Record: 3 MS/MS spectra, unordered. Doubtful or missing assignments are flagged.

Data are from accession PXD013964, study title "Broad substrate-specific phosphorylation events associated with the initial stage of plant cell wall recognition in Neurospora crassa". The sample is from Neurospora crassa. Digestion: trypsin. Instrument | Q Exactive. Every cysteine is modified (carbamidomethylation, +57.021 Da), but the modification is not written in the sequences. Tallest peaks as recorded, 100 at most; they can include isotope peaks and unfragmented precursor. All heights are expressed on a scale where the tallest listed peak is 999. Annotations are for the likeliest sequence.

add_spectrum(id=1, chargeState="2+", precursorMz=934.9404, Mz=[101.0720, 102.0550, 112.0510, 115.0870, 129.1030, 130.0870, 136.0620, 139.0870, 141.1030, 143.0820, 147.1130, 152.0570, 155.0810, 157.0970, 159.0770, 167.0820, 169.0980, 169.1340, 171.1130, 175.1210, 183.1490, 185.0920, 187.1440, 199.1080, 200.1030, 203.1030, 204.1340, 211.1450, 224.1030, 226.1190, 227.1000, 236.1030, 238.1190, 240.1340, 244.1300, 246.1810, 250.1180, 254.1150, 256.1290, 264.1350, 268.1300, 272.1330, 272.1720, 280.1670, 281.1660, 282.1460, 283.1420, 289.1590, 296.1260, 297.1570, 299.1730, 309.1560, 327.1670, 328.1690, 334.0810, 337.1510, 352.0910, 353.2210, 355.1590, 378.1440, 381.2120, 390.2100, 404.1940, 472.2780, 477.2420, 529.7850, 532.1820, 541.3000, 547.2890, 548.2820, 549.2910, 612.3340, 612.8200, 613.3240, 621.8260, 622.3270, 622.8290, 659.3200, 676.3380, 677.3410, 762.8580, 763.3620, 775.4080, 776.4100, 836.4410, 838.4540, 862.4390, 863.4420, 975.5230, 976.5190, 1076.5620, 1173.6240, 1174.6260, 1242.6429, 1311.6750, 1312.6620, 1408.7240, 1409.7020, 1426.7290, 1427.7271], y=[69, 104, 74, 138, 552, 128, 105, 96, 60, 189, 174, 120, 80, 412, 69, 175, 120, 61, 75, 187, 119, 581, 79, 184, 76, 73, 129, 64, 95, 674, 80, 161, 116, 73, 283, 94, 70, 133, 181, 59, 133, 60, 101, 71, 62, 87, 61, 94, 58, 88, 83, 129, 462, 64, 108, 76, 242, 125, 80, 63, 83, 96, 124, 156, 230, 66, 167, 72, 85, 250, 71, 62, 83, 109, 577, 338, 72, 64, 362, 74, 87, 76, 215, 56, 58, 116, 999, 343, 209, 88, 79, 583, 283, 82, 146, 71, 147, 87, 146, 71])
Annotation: 175.1210 y1; 289.1590 y2; 390.2100 y3; 477.2420 y4; 548.2820 y5; 676.3380 y6; 775.4080 y7; 862.4390 y8; 975.5230 y9; 1076.5620 y10; 1173.6240 y11; 762.8580 y14^2; 143.0820 b2; 244.1300 b3; 272.1330 y2-NH3; 529.7850 y10-H2O^2; 1242.6429 y12-H3PO4; 621.8260 y12-H3PO4^2; 1426.7290 y14-H3PO4; 226.1190 b3-H2O; 327.1670 b4-H2O; 115.0870 a2; 157.0970 internal PS-CO; 159.0770 internal AS; 167.0820 internal PS-H2O; 171.1130 internal TP-CO; 185.0920 internal PS; 199.1080 internal TP; 200.1030 internal QA; 203.1030 internal TT; 299.1730 internal VQA; 334.0810 internal PSS(ph)-H2O; 352.0910 internal PSS(ph); 101.0720 imm. Q; 328.1690 b4-H2O 13C; 622.3270 y12-H3PO4^2 13C; 622.8290 y12-H3PO4^2 13C2; 677.3410 y6 13C; 763.3620 y14^2 13C; 776.4100 y7 13C; 863.4420 y8 13C; 976.5190 y9 13C; 1174.6260 y11 13C; 1427.7271 y14-H3PO4 13C
Proposed sequence: AATTPSS(ph)PTISVQASTNR (98%)
Modifications: phosphorylation on S7; Precursor mass error: -0.8 ppm; Precursor neutral mass: 1867.866 Da

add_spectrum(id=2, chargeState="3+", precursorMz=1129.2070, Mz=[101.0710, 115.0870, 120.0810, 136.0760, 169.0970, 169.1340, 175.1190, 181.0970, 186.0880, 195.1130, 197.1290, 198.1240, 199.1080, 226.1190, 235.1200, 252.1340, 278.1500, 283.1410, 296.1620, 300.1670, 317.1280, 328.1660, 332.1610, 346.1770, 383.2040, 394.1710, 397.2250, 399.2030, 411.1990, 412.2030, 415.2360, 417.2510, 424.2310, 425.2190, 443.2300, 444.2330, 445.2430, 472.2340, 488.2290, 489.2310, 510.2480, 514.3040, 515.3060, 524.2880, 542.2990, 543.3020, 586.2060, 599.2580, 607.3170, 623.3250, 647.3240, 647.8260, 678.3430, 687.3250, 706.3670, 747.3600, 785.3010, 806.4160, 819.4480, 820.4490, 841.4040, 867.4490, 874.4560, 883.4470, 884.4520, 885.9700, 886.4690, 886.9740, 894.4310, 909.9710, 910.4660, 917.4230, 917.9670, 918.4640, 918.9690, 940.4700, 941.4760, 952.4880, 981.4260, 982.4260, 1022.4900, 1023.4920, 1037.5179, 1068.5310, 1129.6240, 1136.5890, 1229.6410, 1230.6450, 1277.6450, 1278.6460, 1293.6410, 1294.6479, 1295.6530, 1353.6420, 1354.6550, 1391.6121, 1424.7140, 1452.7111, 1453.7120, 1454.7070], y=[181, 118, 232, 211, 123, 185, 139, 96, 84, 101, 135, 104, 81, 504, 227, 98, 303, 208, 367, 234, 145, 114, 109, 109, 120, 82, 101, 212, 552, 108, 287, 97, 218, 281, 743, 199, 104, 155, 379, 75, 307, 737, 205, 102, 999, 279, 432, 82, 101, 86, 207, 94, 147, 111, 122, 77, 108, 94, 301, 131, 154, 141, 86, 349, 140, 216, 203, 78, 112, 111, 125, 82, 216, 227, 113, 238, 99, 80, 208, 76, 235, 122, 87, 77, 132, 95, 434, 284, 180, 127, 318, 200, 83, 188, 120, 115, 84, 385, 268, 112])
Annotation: no ion series assigned
Proposed sequence: not identified
Precursor neutral mass: 3384.599 Da

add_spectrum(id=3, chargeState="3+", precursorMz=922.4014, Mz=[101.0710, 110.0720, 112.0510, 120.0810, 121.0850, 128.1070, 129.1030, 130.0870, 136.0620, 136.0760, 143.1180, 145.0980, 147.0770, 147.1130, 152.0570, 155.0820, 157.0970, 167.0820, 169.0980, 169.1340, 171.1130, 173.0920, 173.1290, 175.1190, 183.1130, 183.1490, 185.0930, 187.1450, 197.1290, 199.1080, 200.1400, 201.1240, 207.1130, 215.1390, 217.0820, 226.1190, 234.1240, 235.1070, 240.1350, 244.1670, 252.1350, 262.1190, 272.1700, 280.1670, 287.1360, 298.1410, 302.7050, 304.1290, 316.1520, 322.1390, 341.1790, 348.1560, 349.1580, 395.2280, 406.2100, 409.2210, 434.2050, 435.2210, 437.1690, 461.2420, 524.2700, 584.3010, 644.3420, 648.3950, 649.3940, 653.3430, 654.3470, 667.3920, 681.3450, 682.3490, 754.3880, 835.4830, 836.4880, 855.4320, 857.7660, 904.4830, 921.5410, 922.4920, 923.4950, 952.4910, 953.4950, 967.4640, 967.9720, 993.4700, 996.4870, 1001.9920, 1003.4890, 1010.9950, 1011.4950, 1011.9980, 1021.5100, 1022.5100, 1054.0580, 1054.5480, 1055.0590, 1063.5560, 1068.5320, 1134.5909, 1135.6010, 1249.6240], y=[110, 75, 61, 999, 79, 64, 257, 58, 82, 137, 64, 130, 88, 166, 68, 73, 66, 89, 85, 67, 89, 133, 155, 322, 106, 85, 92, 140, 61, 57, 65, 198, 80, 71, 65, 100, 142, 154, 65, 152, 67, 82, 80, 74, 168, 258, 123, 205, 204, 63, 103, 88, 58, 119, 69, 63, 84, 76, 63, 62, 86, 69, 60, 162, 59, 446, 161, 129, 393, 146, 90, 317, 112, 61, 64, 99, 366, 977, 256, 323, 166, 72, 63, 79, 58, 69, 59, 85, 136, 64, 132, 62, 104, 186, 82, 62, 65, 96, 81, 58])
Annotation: 175.1190 y1; 584.3010 y5; 681.3450 y6; 341.1790 y6^2; 173.0920 b2; 287.1360 b3; 434.2050 b4; 1021.5100 b10; 904.4830 y9-H2O; 155.0820 b2-H2O; 1003.4890 b10-H2O; 145.0980 a2; 406.2100 a4; 262.1190 internal GGF; 110.0720 imm. H; 120.0810 imm. F; 121.0850 imm. F 13C; 682.3490 y6 13C; 1022.5100 b10 13C
Proposed sequence: TANFLSGSSRPQ(deam)S(ph)S(ph)GGFGAIPTNHGR selected as M+1 (35%) or TANFLSGSSRPQS(ph)S(ph)GGFGAIPTNHGR selected as M+2 (25%)
Either deamidation, or the instrument picked a heavier isotope.
Precursor neutral mass: 2764.182 Da (M+1 peak)